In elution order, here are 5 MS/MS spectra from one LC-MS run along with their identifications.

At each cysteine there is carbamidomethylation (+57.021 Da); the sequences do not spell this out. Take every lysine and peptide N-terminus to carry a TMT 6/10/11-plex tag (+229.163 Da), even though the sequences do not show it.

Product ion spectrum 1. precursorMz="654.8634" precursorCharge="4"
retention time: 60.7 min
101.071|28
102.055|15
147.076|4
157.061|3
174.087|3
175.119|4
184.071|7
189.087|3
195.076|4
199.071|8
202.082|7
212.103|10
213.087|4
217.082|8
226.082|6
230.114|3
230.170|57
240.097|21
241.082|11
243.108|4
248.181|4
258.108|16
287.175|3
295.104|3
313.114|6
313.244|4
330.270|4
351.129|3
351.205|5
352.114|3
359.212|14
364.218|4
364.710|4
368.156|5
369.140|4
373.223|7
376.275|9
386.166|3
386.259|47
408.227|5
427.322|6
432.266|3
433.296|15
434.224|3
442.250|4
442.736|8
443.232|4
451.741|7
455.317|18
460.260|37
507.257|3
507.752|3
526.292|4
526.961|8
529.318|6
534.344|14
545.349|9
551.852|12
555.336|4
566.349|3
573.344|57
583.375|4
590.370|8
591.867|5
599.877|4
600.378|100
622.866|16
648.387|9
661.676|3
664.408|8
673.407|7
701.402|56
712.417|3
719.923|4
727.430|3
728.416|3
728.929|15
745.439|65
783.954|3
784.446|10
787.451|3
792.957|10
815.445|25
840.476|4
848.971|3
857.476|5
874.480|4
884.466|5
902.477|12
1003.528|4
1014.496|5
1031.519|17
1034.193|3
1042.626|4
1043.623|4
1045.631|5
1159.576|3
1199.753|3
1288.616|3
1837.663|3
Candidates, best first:
1. ETLQNSEQEQPKPNTGK with an M+1 precursor (prob. 99%)
Calculated mass: 2614.4171 Da
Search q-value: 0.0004
Assignments: {"600.378": "y7(2+)", "745.439": "y5", "230.170": "tag ion", "573.344": "b3", "701.402": "b4", "460.260": "b2", "101.071": "immonium Q", "815.445": "b5", "240.097": "int(EQ-H2O)", "455.317": "int(PK)", "1031.519": "b7", "258.108": "int(EQ)", "433.296": "y2", "728.929": "y9(2+)", "102.055": "immonium E", "359.212": "b1", "534.344": "y3", "551.852": "y6(2+)", "902.477": "b6", "792.957": "y10(2+)", "212.103": "int(PN)", "784.446": "y10-NH3(2+)", "376.275": "y1", "648.387": "y4", "545.349": "a3", "199.071": "int(SE-H2O)", "217.082": "int(SE)", "664.408": "y8(2+)", "184.071": "int(NS-H2O)", "202.082": "int(NS)", "673.407": "a4", "373.223": "y5(2+)", "427.322": "int(PK-CO)", "884.466": "b6-H2O", "591.867": "y7-NH3(2+)", "368.156": "int(QEQ-H2O)", "857.476": "y11(2+)", "1014.496": "b7-NH3", "583.375": "int(QPK)", "1003.528": "a7", "719.923": "y9-H2O(2+)", "243.108": "int(QN)", "442.250": "b2-H2O", "364.218": "y5-H2O(2+)", "364.710": "y5-NH3(2+)", "874.480": "a6", "555.336": "b3-H2O", "230.114": "int(EQ-CO)", "728.416": "y5-NH3", "189.087": "int(SE-CO)", "1159.576": "b8", "432.266": "a2", "712.417": "int(EQPK)", "727.430": "y5-H2O", "1199.753": "y7", "1288.616": "b9", "386.166": "int(QEQ)", "787.451": "a5", "174.087": "int(NS-CO)", "848.971": "y11-NH3(2+)", "783.954": "y10-H2O(2+)"}

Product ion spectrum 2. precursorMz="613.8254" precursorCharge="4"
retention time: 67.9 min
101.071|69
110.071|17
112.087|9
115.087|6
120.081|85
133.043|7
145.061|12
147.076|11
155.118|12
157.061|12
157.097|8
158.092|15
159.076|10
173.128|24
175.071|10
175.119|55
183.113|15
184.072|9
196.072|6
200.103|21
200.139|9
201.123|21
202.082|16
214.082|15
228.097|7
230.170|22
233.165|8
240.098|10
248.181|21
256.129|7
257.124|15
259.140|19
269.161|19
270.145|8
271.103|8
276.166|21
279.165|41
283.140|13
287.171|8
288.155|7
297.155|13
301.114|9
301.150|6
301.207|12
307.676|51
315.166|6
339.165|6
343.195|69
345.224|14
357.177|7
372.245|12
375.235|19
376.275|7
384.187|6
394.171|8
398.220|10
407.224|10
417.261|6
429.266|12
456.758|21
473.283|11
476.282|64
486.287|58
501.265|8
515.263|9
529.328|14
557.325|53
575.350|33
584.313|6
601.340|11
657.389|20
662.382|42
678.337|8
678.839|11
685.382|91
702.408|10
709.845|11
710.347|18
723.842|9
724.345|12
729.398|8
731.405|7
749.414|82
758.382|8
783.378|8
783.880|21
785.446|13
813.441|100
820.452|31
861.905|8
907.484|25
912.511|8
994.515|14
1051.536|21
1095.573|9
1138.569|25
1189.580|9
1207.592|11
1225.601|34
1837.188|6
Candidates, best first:
1. AAGGAGAQVGGSISSGSSASSVTVTR with an M+1 precursor (prob. 90%)
Calculated mass: 2450.2564 Da
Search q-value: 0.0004
Assignments: {"813.441": "b8", "685.382": "b7", "749.414": "y7", "101.071": "immonium Q", "476.282": "y4", "486.287": "b4", "175.119": "y1", "557.325": "b5", "662.382": "y6", "1225.601": "y13", "575.350": "y5", "820.452": "y8", "1138.569": "y12", "907.484": "y9", "173.128": "int(SI-CO)", "230.170": "tag ion", "200.103": "int(AQ)", "1051.536": "y11", "276.166": "y2", "201.123": "int(SI)", "657.389": "a7", "375.235": "y3", "259.140": "y2-NH3", "202.082": "int(GGS)", "257.124": "int(GAQ)", "183.113": "int(SI-H2O)", "158.092": "y1-NH3", "994.515": "y10", "529.328": "a5", "785.446": "a8", "145.061": "int(GS)", "429.266": "b3", "372.245": "b2", "157.061": "int(SS-H2O)", "301.207": "b1", "1207.592": "y13-H2O", "147.076": "int(SS-CO)", "159.076": "int(SA)", "175.071": "int(SS)", "1095.573": "b12-H2O", "112.087": "immonium R-NH3", "184.072": "int(GGS-H2O)", "270.145": "int(SIS-H2O)", "157.097": "int(VG)", "912.511": "b9", "288.155": "int(SIS)", "731.405": "y7-H2O", "301.150": "int(VGGS)", "315.166": "int(GGSI)"}

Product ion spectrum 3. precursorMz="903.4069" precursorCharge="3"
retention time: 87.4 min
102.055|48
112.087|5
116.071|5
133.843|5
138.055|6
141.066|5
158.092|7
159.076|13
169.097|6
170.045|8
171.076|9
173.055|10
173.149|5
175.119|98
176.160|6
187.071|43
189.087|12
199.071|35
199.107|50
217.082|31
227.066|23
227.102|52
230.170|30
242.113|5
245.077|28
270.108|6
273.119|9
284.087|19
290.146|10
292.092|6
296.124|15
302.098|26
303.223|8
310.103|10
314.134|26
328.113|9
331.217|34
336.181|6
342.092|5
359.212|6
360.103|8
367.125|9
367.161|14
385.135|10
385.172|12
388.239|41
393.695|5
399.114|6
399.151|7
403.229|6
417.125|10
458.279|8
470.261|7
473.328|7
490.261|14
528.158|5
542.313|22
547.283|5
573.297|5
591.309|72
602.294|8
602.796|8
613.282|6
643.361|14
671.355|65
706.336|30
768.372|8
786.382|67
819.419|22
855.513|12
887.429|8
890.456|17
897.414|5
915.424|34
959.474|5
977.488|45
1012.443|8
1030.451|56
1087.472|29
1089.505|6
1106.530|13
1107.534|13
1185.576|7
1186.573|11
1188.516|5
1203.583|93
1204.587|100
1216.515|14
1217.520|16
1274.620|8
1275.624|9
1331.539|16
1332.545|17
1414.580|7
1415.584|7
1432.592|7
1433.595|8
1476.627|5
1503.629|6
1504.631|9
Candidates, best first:
1. TGPGEDEDGEDTAPESALDTSLDR with an M+2 precursor (prob. 99%)
Calculated mass: 2705.1991 Da
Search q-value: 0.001
Assignments: {"1204.587": "y11+i", "175.119": "y1", "1203.583": "y11", "591.309": "y5", "786.382": "b6", "671.355": "b5", "1030.451": "b8", "227.102": "int(PE)", "199.107": "int(PE-CO)", "102.055": "immonium E", "977.488": "y9", "187.071": "int(GE)", "388.239": "b2", "199.071": "int(DT-H2O)", "331.217": "b1", "915.424": "b7", "217.082": "int(DT)", "706.336": "y6", "230.170": "tag ion", "1087.472": "b9", "245.077": "int(ED)", "314.134": "int(PES)", "302.098": "int(GED)", "227.066": "int(ED-H2O)", "819.419": "y7", "542.313": "b4", "284.087": "int(GED-H2O)", "1332.545": "b11+i", "890.456": "y8", "1331.539": "b11", "1217.520": "b10+i", "296.124": "int(PES-H2O)", "490.261": "y4", "643.361": "a5", "1216.515": "b10", "159.076": "int(SA)", "1107.534": "y10+i", "1106.530": "y10", "189.087": "int(TS)", "385.172": "int(DTAP)", "1186.573": "y11-H2O+i", "417.125": "int(DEDG)", "173.055": "int(DG)", "290.146": "y2", "171.076": "int(TS-H2O)", "1275.624": "y12+i", "1504.631": "b13+i", "273.119": "y2-NH3", "360.103": "int(DED)", "887.429": "a7", "1012.443": "b8-H2O", "602.796": "y11(2+)+i", "602.294": "y11(2+)", "768.372": "b6-H2O", "1433.595": "b12+i", "303.223": "a1", "1274.620": "y12", "1185.576": "y11-H2O", "399.151": "int(PGED)", "1415.584": "b12-H2O+i", "1414.580": "b12-H2O", "158.092": "y1-NH3", "1432.592": "b12", "169.097": "int(AP)", "613.282": "int(PESALD)", "1503.629": "b13", "1089.505": "y10-NH3", "403.229": "y3", "112.087": "immonium R-NH3", "342.092": "int(DED-H2O)", "573.297": "y5-H2O", "1188.516": "a10", "141.066": "int(SA-H2O)", "897.414": "b7-H2O", "959.474": "y9-H2O"}

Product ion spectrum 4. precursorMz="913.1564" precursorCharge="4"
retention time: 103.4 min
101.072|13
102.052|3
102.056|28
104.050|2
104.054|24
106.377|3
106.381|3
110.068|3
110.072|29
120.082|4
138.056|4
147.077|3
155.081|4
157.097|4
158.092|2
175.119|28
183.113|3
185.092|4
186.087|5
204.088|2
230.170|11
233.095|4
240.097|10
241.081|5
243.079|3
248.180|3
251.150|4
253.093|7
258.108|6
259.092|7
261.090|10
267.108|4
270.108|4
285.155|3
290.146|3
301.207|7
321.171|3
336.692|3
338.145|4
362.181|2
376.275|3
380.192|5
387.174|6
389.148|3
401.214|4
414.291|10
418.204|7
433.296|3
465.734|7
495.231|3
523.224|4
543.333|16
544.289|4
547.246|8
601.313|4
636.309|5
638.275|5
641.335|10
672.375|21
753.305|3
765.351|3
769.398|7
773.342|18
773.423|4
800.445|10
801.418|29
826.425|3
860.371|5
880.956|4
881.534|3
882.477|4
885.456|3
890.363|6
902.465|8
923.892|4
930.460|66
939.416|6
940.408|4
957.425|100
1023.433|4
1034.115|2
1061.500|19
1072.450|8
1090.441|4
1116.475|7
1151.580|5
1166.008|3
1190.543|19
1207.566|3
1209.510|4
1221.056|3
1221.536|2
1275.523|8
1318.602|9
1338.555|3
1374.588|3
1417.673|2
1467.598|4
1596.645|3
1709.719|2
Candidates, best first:
1. ALEEEEMEQVGQAEHLEEEHDPSPEEQDR with an M+1 precursor (prob. 99%)
Calculated mass: 3647.6008 Da
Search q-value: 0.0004
Assignments: {"957.425": "y8", "930.460": "b6", "801.418": "b5", "110.072": "immonium H", "102.056": "immonium E", "175.119": "y1", "104.054": "immonium M", "672.375": "b4", "1061.500": "b7", "1190.543": "b8", "773.342": "y6", "543.333": "b3", "101.072": "immonium Q", "230.170": "tag ion", "240.097": "int(EQ-H2O)", "261.090": "int(EM)", "414.291": "b2", "1318.602": "b9", "1072.450": "y9", "902.465": "a6", "547.246": "y4", "418.204": "y3", "259.092": "int(EE)", "1116.475": "y19(2+)", "301.207": "b1", "253.093": "int(HD)", "387.174": "y6(2+)", "258.108": "int(EQ)", "939.416": "y8-H2O", "241.081": "int(EE-H2O)", "860.371": "y7", "186.087": "int(GQ)", "380.192": "int(EHL)", "923.892": "y15(2+)", "338.145": "int(AEH)", "940.408": "y8-NH3", "1209.510": "y10", "185.092": "int(PS)", "267.108": "int(EH)", "233.095": "int(EM-CO)", "1467.598": "y12", "773.423": "a5", "157.097": "int(VG)", "251.150": "int(HL)", "389.148": "int(MEQ)", "285.155": "int(QVG)", "1596.645": "y13", "1338.555": "y11", "1166.008": "y20(2+)", "243.079": "int(EM-H2O)", "290.146": "y2", "1417.673": "b10", "1709.719": "y14", "362.181": "int(EHL-H2O)", "158.092": "y1-NH3"}

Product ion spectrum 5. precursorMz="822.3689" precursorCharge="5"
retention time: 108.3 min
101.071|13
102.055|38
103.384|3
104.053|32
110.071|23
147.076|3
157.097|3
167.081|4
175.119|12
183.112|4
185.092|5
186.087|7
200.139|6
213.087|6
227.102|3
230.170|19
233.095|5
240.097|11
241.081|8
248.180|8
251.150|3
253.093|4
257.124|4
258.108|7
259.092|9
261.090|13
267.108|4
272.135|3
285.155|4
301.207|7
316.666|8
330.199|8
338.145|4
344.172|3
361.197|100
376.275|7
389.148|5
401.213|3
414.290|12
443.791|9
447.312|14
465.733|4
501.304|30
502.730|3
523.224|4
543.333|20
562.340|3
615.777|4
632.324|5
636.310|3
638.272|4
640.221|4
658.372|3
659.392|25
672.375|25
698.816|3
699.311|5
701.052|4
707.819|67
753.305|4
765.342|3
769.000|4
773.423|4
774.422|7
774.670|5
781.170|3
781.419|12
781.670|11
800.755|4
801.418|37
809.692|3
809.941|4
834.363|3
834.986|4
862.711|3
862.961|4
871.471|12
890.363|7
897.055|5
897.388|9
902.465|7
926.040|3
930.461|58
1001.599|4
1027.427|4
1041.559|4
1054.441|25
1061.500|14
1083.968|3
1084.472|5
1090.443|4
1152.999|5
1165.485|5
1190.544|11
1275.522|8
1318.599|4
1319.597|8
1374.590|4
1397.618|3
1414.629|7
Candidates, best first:
1. ALEEEEMEQVGQAEHLEEEHDPSPEEQDRDWR with an M+2 precursor (prob. 98%)
Calculated mass: 4104.8082 Da
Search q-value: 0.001
Assignments: {"361.197": "y2", "707.819": "y11(2+)", "930.461": "b6", "102.055": "immonium E", "801.418": "b5", "104.053": "immonium M", "672.375": "b4", "110.071": "immonium H", "543.333": "b3", "230.170": "tag ion", "1061.500": "b7", "101.071": "immonium Q", "261.090": "int(EM)", "414.290": "b2", "175.119": "y1", "240.097": "int(EQ-H2O)", "1190.544": "b8", "897.388": "y22(3+)+i", "259.092": "int(EE)", "241.081": "int(EE-H2O)", "316.666": "y4(2+)", "1319.597": "b9+i", "902.465": "a6", "774.422": "a5+i", "258.108": "int(EQ)", "186.087": "int(GQ)", "301.207": "b1", "1414.629": "y11", "213.087": "int(DP)", "185.092": "int(PS)", "233.095": "int(EM-CO)", "632.324": "y4", "897.055": "y22(3+)", "699.311": "y11-NH3(2+)", "389.148": "int(MEQ)", "1084.472": "y17(2+)+i", "773.423": "a5", "285.155": "int(QVG)", "1318.599": "b9", "253.093": "int(HD)", "1027.427": "y16(2+)", "615.777": "y9(2+)", "167.081": "int(PS-H2O)", "257.124": "int(GQA)", "267.108": "int(EH)", "338.145": "int(AEH)", "227.102": "int(PE)", "344.172": "y2-NH3", "502.730": "y7(2+)", "1397.618": "y11-NH3", "698.816": "y11-H2O(2+)", "251.150": "int(HL)", "272.135": "int(DR)", "1083.968": "y17(2+)", "157.097": "int(VG)"}

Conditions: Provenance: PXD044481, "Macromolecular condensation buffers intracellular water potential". This one is from Mus musculus. Experimental condition: material: primary lung fibroblasts; tmt channels: control, hypoosmotic, hyperosmotic, low temperature, high temperature (duplicates) mixed in one run. Proteolytic enzyme: trypsin. For these measurements the instrument was Q Exactive and fragmentation was done by HCD.